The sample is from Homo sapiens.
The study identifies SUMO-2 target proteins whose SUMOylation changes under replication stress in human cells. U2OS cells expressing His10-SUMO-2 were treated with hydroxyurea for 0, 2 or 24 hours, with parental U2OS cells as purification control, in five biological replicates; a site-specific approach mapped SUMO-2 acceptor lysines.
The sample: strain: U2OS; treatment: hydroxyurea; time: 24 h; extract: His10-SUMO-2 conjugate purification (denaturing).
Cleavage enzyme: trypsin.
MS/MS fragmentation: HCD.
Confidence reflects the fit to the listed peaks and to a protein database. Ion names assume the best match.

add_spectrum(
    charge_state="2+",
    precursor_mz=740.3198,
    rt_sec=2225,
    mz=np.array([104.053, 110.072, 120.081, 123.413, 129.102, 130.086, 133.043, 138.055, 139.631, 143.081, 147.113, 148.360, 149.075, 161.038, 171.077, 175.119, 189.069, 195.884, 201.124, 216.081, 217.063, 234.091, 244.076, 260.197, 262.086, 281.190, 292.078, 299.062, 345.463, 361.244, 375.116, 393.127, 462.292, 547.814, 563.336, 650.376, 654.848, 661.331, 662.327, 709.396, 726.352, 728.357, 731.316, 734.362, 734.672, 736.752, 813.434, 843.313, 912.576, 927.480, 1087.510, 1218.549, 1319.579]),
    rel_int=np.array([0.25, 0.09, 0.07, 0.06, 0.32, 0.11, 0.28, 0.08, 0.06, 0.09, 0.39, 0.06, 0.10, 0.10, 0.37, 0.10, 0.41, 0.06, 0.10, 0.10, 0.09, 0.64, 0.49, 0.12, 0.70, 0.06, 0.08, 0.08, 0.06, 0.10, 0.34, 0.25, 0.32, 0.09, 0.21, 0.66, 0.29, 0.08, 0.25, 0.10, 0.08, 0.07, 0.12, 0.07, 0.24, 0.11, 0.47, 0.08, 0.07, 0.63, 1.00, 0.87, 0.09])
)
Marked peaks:
147.113 y(1)
260.197 y(2)
361.244 y(3)
462.292 y(4)
563.336 y(5)
650.376 y(6)
813.434 y(7)
927.480 y(8)
1087.510 y(9)
1218.549 y(10)
262.086 b(2)
393.127 b(3)
129.102 y(1)-18
130.086 y(1)-17
244.076 b(2)-18
375.116 b(3)-18
133.043 a(1)
234.091 a(2)
731.316 p-18(2+)
292.078 int MC(+57.02)
104.053 imm. M
Peptide call: C(+57.02)TMC(+57.02)NYSTTTLK, 99%
Calculated mass: 1478.6204 Da
Precursor error: +3.2 ppm
Explained intensity: 69%
Protein match: Zinc finger protein 462 (ZNF462, Q96JM2)
Residues: 602-613
Organism: Homo sapiens
Measured neutral mass: 1478.625 Da
Order not shown by the fragments: C1-T2